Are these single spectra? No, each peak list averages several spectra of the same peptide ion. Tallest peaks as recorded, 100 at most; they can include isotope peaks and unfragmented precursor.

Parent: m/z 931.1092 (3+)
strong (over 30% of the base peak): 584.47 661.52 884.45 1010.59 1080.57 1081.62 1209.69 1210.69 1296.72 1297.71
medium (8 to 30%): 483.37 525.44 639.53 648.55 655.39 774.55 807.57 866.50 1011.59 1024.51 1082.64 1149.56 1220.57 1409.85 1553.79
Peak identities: 661.52 y7+, 1010.59 y10+ +DSF, 1081.62 y11+ +A, 1209.69 y13+ +GA, 1296.72 y14+ +S, 1409.85 y15+ +I, 1553.79 y17+ +GS, 655.39 b7+, 884.45 b9+ +DN, 1080.57 b11+ +PV, 648.55 b14++ +SAG, 866.50 b9-H2O+, 1149.56 b12-H2O+, 1220.57 b13-H2O+, 639.53 b14-H2O++, 584.47 b12++ or b6+, 1082.64 y11+ iso1, 1210.69 y13+ iso1, 1297.71 y14+ iso1
Proposed sequence: SSSQGHADNPVSAGSISGAADSFSGLSLGK [probable]
Chemical formula: C115H183N35O46; Theoretical neutral mass: 2790.3056 Da; Share of listed intensity explained: 89%; Cleavages seen: 11 of 29; Stretches of unproven order: S1-A7, D8-N9, P10-V11, S12-A13, G18-A19, D21-F23, S24-K30

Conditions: Sample species: Zea mays. The technique used to fragment the peptides was HCD. Fragment tolerance: 0.5 m/z.